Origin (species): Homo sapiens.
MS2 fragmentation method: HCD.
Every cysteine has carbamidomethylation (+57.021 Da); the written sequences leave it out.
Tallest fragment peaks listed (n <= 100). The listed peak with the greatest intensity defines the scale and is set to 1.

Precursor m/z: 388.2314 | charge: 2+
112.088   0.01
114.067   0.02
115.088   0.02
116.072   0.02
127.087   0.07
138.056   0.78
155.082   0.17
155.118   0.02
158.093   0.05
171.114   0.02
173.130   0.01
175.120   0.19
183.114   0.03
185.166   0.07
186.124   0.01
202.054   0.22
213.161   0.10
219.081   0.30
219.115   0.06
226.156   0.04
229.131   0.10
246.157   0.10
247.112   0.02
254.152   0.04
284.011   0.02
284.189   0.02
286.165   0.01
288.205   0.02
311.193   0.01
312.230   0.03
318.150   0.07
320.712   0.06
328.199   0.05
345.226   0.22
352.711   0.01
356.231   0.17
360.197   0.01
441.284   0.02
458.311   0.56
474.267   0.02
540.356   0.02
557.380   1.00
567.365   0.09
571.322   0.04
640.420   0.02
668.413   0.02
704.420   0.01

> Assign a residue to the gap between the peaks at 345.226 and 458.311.
That is a gap of 113.085, so it matches leucine or isoleucine (L/I) (residue mass 113.084).

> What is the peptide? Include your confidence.
1. AM[Oxidation]VLVAR: 99%

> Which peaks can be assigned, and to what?
112.088 imm(R-NH3), 155.082 b2-CH4SO, 158.093 y1-NH3, 171.114 internal-VA, 175.120 y1, 185.166 internal-VL-CO, 213.161 internal-VL, 219.081 b2, 229.131 y2-NH3, 246.157 y2, 247.112 internal-M[Oxidation]V, 254.152 b3-CH4SO, 312.230 internal-VLV, 318.150 b3, 320.712 y6-CH4SO(2+), 328.199 y3-NH3, 345.226 y3, 352.711 y6(2+), 356.231 prec-CH4SO(2+), 360.197 internal-M[Oxidation]VL, 441.284 y4-NH3, 458.311 y4, 540.356 y5-NH3, 557.380 y5, 640.420 y6-CH4SO, 704.420 y6

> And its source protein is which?
Nuclear receptor coactivator 5 (NCOA5, Q9HCD5), residues 286 to 292.

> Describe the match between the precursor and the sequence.
That is an error of +7.8 ppm, since the calculated m/z is 388.2284.